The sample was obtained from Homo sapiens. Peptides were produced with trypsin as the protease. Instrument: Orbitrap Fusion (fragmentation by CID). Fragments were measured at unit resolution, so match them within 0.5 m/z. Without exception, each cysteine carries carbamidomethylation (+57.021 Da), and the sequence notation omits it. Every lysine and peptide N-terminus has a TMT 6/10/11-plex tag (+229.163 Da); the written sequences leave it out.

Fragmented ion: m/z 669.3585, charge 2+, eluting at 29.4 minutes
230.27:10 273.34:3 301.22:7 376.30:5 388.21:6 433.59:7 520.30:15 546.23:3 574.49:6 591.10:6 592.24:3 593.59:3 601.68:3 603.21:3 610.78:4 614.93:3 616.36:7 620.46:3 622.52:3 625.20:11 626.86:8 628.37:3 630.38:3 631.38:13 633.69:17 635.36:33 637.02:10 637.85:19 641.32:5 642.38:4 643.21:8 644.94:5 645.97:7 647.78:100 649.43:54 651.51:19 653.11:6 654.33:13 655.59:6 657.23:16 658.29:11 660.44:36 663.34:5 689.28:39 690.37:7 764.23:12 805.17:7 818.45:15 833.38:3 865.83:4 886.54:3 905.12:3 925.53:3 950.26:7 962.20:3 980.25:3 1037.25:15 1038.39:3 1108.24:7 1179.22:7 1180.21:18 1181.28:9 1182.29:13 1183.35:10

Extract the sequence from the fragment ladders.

For precursor m/z 669.3585 and charge 2+: neutral mass 1336.702 Da.

In the y series, reading runs from the C-terminus and begins at water plus a proton (19.018):
y1 376.30: +357.28 = K(+229.16)
y3 520.30: +144.00 = a gap (could be G + S, in either order)
y4 649.43: +129.13 = E
y5 764.23: +114.80 = D
y7 1037.25: +273.02 = a gap (could be C(+57.02) + L/I, or S + W, in either order)
Between the last y ion and the whole peptide (MH+): 300.46 = A with the terminal +229.16

b series, read from the N-terminus, starting from a proton (1.007):
b1 301.22: +300.21 = A with the terminal +229.16
b2 388.21: +86.99 = S
b4 689.28: +301.07 = a gap (could be D + W, in either order)
b5 818.45: +129.17 = E
b7 962.20: +143.75 = a gap (could be G + S, in either order)
MH+ minus water minus the last b ion: 357.50 = K(+229.16)

Given the precursor mass, the b ion at 388.21 and the y ion at 764.23 break bonds that are 186.28 apart: W

Putting the steps together: ASWDE{143.75}K. This is not a full sequence.

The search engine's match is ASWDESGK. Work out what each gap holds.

- SG: calculated 144.053, observed 143.75
Its calculated mass is 1336.703 Da, and the precursor gives 1336.702.

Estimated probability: 99%
Assignments: y1 376.30 | y3 520.30 | y4 649.43 | y5 764.23 | y7 1037.25 | b1 301.22 | b2 388.21 | b4 689.28 | b5 818.45 | b7 962.20 | y4-H2O 631.38 | a3 546.23 | p-H2O(2+) 660.44 | b4 13C 690.37 | y7 13C 1038.39